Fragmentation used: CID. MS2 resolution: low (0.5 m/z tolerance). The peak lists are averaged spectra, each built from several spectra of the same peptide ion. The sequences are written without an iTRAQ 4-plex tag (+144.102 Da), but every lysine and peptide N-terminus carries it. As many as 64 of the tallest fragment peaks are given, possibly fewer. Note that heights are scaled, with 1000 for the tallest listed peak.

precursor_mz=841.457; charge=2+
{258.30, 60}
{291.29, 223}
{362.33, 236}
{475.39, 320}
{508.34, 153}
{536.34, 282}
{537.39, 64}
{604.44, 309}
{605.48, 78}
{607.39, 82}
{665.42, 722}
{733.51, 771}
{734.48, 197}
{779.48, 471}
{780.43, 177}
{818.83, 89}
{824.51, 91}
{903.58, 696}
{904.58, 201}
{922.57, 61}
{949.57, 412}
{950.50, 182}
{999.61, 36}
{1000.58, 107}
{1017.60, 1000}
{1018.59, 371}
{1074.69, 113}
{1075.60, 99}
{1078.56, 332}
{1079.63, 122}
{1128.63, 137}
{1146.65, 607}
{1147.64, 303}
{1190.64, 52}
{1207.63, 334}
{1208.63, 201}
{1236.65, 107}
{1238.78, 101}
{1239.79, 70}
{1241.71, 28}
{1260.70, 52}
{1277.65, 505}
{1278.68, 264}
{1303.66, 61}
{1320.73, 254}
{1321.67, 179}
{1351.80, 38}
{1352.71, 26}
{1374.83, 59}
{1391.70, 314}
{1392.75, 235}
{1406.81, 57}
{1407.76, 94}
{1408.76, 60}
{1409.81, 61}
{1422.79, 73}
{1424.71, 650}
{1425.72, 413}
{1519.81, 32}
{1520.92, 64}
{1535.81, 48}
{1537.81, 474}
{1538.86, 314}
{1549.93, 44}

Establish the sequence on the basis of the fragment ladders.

The neutral mass calculated from the precursor m/z 841.457 and charge 2+ is 1680.899 Da.

From the C-terminus, the y series, with water plus one proton (19.018) as its origin:
y1 291.29: +272.27 = K(+144.10)
y2 362.33: +71.04 = A
y3 475.39: +113.06 = L/I
y4 604.44: +129.05 = E
y5 733.51: +129.07 = E
y7 903.58: +170.07 = a gap, perhaps A + V, or G + L/I
y8 1017.60: +114.02 = N
y9 1146.65: +129.05 = E
y10 1277.65: +131.00 = M
y11 1424.71: +147.06 = F
What remains between the final y ion and the whole peptide (MH+)? 257.20 = L/I with the terminal +144.10

Beginning at a proton (1.007), read the b ions from the N-terminus:
b1 258.30: +257.29 = L/I with the terminal +144.10
b3 536.34: +278.04 = a gap, perhaps D + Y, or F + M, or M + M(+15.99)
b4 665.42: +129.08 = E
b5 779.48: +114.06 = N
b7 949.57: +170.09 = a gap, perhaps A + V, or G + L/I
b8 1078.56: +128.99 = E
b9 1207.63: +129.07 = E
b10 1320.73: +113.10 = L/I
b11 1391.70: +70.97 = A
Between the last b ion and the whole peptide (MH+ - H2O): 272.20 = K(+144.10)

Reading, N- to C-terminus: LFMEN[170.09]EELAK (unresolved stretches are given as masses). Read L as L or I.

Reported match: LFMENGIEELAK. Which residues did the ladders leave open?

- GI: calculated 170.106, observed 170.09
The whole peptide comes to 1680.900 Da, against 1680.899 measured.

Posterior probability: 0.99
Peak assignments:
  258.30 b1
  291.29 y1
  362.33 y2
  475.39 y3
  508.34 a3
  536.34 b3
  537.39 b3 isotope
  604.44 y4
  605.48 y4 isotope
  665.42 b4
  733.51 y5
  734.48 y5 isotope
  779.48 b5
  780.43 b5 isotope
  903.58 y7
  904.58 y7 isotope
  949.57 b7
  950.50 b7 isotope
  999.61 y8-H2O
  1000.58 y8-NH3
  1017.60 y8
  1018.59 y8 isotope
  1078.56 b8
  1079.63 b8 isotope
  1128.63 y9-H2O
  1146.65 y9
  1147.64 y9 isotope
  1190.64 b9-NH3
  1207.63 b9
  1208.63 b9 isotope
  1260.70 y10-NH3
  1277.65 y10
  1278.68 y10 isotope
  1303.66 b10-NH3
  1320.73 b10
  1321.67 b10 isotope
  1374.83 b11-NH3
  1391.70 b11
  1392.75 b11 isotope
  1406.81 y11-H2O
  1407.76 y11-NH3
  1408.76 y11-NH3 isotope
  1424.71 y11
  1425.72 y11 isotope